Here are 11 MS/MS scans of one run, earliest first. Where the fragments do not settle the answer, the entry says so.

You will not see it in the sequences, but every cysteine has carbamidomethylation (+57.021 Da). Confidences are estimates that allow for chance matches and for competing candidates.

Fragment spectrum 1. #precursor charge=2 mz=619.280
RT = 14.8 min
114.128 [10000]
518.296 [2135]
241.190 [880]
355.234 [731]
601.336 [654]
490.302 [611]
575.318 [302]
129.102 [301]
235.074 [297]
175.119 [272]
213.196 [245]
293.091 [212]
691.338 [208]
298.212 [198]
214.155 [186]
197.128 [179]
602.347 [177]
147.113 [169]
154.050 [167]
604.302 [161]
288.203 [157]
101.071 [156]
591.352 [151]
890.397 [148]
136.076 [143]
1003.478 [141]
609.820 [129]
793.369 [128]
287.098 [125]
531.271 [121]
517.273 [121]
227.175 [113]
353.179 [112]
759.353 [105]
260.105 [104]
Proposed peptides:
1. SM[Oxidation]IMNNPQMR 90%
Bond coverage: 5 of 9
Order taken from the database: S1-M2, P7-M9
Fragment annotation: 101.071 immonium Q; 175.119 y1; 235.074 b2; 531.271 y4; 759.353 y6; 890.397 y7; 1003.478 y8

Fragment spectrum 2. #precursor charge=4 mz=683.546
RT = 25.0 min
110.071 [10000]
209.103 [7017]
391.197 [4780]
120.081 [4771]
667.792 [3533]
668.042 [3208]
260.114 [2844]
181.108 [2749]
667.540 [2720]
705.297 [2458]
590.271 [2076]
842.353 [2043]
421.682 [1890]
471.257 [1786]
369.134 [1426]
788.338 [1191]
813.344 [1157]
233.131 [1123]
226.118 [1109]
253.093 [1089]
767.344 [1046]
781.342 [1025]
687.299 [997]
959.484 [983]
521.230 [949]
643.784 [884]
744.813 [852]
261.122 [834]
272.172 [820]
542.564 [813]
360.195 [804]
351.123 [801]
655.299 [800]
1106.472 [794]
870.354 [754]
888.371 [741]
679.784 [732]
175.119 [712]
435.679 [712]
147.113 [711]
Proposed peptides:
1. HACPSSFTFAHDSPSLM[Oxidation]HDCASPR 90%
Bond coverage: 12 of 23
Order taken from the database: H1-A2, P4-T8, F9-A10, P14-M17, C20-S22
Fragment annotation: 110.071 immonium H; 120.081 immonium F; 175.119 y1; 181.108 a2; 209.103 b2; 253.093 int HD; 272.172 y2; 351.123 b3-H2O; 369.134 b3; 421.682 y7(2+); 435.679 b8-H2O(2+); 542.564 y14(3+); 590.271 y5; 643.784 y11(2+); 655.299 y12-CH4SO(2+); 667.540 precursor-CH4SO(4+); 667.792 precursor-CH4SO(4+)+i; 668.042 precursor-CH4SO(4+)+2i; 679.784 b12(2+); 687.299 y12(2+); 705.297 y6; 744.813 y13(2+); 781.342 y14-CH4SO(2+); 788.338 y21(3+); 813.344 y14(2+); 842.353 y7; 870.354 b8-H2O; 888.371 b8; 1106.472 b10

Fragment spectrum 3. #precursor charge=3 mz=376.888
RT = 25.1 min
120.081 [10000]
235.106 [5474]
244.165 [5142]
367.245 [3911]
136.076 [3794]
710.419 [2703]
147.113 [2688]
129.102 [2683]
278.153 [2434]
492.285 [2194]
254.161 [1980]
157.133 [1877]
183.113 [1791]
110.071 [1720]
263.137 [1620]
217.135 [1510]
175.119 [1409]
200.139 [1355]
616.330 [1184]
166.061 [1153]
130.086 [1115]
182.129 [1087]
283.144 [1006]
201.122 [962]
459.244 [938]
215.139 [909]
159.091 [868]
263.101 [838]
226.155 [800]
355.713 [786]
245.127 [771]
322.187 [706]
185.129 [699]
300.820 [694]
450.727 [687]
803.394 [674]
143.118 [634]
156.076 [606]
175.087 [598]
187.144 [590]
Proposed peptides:
1. LAPHPPDLIR 90%
Bond coverage: 3 of 9
Order taken from the database: L1-A2, P3-H4, P5-I9
Fragment annotation: 110.071 immonium H; 157.133 a2; 175.119 y1; 185.129 b2; 201.122 b4-H2O(2+); 355.713 y6(2+); 710.419 y6

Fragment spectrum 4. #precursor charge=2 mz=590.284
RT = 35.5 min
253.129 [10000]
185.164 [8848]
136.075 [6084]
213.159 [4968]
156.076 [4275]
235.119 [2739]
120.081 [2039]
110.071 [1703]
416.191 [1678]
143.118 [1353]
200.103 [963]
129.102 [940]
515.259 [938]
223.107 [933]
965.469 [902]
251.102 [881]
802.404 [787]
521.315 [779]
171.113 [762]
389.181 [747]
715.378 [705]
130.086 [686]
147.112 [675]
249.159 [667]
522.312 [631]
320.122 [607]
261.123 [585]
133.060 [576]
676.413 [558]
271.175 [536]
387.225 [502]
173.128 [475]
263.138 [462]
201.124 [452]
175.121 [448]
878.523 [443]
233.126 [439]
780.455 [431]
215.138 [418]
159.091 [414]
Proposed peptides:
1. GIFDDLNTER 55%
Fragment annotation: 120.081 immonium F; 143.118 a2; 171.113 b2; 175.121 y1

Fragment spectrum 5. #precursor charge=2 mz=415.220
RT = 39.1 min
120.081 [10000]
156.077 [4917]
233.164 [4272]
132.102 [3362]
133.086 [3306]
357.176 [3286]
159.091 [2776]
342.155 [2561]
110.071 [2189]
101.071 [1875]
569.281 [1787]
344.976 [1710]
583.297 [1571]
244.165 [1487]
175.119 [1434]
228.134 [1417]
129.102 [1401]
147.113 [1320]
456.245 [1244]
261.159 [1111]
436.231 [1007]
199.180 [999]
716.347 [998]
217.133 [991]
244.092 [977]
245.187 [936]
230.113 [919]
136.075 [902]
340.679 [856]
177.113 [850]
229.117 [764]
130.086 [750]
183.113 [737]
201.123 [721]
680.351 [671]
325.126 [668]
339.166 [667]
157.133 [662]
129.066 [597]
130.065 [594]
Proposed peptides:
1. GFHIGGNK 90%
Bond coverage: 3 of 7
Order taken from the database: G1-H3, I4-G6
Fragment annotation: 110.071 immonium H; 120.081 immonium F; 129.102 y1-H2O; 130.086 y1-NH3; 147.113 y1; 228.134 int IGG; 261.159 y2; 342.155 b3; 569.281 b6

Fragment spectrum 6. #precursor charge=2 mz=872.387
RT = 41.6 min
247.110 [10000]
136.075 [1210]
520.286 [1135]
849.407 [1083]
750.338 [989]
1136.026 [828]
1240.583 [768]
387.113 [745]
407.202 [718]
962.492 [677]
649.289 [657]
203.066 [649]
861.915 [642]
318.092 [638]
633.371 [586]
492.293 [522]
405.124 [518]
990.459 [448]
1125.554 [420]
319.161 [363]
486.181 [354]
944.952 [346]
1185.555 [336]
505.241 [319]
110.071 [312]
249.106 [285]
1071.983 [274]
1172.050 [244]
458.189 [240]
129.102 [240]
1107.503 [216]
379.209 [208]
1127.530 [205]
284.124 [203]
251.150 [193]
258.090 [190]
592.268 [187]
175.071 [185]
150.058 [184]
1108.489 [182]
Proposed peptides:
1. SDDSVDYIVTGSWGDK 99%
Bond coverage: 12 of 15
Order taken from the database: S1-D2, G14-K16
Fragment annotation: 129.102 y1-H2O; 136.075 immonium Y; 175.071 a2; 203.066 b2; 318.092 b3; 319.161 y3; 387.113 b4-H2O; 405.124 b4; 486.181 b5-H2O; 505.241 y4; 592.268 y5; 649.289 y6; 750.338 y7; 849.407 y8; 962.492 y9; 1125.554 y10; 1240.583 y11

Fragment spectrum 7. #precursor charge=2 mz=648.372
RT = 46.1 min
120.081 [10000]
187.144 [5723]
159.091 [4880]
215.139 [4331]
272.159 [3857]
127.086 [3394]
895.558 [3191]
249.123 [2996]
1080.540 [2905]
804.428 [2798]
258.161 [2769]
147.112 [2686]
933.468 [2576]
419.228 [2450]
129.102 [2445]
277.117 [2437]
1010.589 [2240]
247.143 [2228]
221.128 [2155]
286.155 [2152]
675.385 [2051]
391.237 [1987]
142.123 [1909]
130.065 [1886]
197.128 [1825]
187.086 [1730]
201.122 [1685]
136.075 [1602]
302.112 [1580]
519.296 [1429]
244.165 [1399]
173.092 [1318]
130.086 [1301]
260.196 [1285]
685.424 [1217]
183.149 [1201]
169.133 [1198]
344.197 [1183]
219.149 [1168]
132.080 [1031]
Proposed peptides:
1. VWDPILVTGAPK 90%
Bond coverage: 5 of 11
Order taken from the database: V1-W2, P4-I5, L6-A10
Fragment annotation: 129.102 y1-H2O; 130.086 y1-NH3; 147.112 y1; 159.091 immonium W; 244.165 y2; 258.161 a2; 286.155 b2; 685.424 y7; 895.558 y9; 1010.589 y10
Probably co-isolated: LTFEEGVQMLK [z=2] - 215.139 b2; 260.196 y2; 391.237 y3; 519.296 y4; 675.385 y6; 804.428 y7; 933.468 y8; 1080.540 y9

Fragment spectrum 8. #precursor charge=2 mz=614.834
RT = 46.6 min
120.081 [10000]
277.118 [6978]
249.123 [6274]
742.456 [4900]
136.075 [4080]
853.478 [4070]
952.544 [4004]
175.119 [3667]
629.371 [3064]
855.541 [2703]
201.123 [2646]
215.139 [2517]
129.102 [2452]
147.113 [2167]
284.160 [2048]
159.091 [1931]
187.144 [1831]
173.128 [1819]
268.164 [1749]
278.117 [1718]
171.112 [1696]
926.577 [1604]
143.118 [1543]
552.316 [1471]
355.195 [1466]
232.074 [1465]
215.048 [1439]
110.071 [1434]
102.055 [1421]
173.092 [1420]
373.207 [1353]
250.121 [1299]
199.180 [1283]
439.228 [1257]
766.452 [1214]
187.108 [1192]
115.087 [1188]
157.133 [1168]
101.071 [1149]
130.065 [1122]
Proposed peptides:
1. FEVSTLLYTR 99%
Bond coverage: 6 of 9
Order taken from the database: F1-E2, T5-L6, Y8-T9
Fragment annotation: 102.055 immonium E; 120.081 immonium F; 136.075 immonium Y; 175.119 y1; 187.108 int VS; 187.144 int TL-CO; 215.139 int TL; 249.123 a2; 277.118 b2; 439.228 y3; 552.316 y4; 766.452 y6; 853.478 y7; 952.544 y8

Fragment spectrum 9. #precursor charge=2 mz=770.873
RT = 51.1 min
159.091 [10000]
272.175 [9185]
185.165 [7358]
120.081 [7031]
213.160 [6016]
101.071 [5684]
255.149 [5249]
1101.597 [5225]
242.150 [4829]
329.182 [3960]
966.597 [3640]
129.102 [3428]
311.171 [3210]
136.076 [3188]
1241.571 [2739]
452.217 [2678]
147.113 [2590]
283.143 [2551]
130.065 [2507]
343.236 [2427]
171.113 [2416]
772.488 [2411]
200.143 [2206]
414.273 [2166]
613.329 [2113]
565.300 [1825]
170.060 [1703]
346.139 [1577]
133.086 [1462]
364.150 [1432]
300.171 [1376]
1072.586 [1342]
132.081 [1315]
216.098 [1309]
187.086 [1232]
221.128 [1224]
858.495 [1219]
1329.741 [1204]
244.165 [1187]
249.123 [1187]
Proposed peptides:
1. WLDGDEFIISSMK 90%
Bond coverage: 4 of 12
Order taken from the database: W1-L2, D3-I8, S10-M12
Fragment annotation: 120.081 immonium F; 129.102 y1-H2O; 147.113 y1; 159.091 immonium W; 272.175 a2; 300.171 b2; 452.217 y4; 565.300 y5; 1241.571 y11
Probably co-isolated: LVFTDPIQTLAPVK [z=2] - 213.160 b2; 343.236 y3; 414.273 y4; 966.597 y9; 1329.741 y12

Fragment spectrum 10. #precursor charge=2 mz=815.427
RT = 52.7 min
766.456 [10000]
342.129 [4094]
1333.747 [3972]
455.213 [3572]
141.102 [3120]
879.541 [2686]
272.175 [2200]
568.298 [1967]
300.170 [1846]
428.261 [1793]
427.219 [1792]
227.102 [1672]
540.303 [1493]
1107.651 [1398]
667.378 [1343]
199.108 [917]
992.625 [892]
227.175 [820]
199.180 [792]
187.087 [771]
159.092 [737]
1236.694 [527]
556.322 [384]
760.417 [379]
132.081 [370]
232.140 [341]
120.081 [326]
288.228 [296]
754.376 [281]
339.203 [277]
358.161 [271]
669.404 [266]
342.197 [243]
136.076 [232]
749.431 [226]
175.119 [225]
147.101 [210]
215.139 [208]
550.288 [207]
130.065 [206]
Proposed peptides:
1. LLLEDWEGAVEDLK 45%
Fragment annotation: 159.092 immonium W; 199.180 a2; 227.175 b2

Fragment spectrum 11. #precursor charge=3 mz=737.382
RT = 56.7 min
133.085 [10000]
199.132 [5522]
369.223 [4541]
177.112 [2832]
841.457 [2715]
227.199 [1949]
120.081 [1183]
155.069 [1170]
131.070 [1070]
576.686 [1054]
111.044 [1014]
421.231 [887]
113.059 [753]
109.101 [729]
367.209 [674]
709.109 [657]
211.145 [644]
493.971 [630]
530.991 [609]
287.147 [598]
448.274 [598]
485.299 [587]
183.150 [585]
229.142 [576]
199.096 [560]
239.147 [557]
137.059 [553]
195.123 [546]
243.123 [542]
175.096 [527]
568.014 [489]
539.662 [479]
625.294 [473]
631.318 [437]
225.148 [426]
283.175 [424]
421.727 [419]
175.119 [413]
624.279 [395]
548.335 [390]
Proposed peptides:
1. ESPGGPWEFVGLLPLFDPPR 60%
Fragment annotation: 120.081 immonium F; 175.119 y1; 369.223 y3; 421.231 y7(2+); 624.279 int PGGPWE; 631.318 y5; 841.457 y7

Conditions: Sample from Arabidopsis thaliana. The study looks for proteins that interact with QQS in Arabidopsis anthers at flower stages 12-15. Anthers from plants overexpressing tagged QQS (35S:QQS-Flag or 35S:QQS-GFP) and from wild type were immunoprecipitated with anti-FLAG or anti-GFP and analysed by MS. Wild type serves as the background control for each tag. Recorded for this sample: material: anthers; time: flower stage 12-15; genotype: wild type; extract: anti-FLAG immunoprecipitation. Protein cleavage by trypsin. Mass spectrometer: LTQ. Fragmentation method: HCD.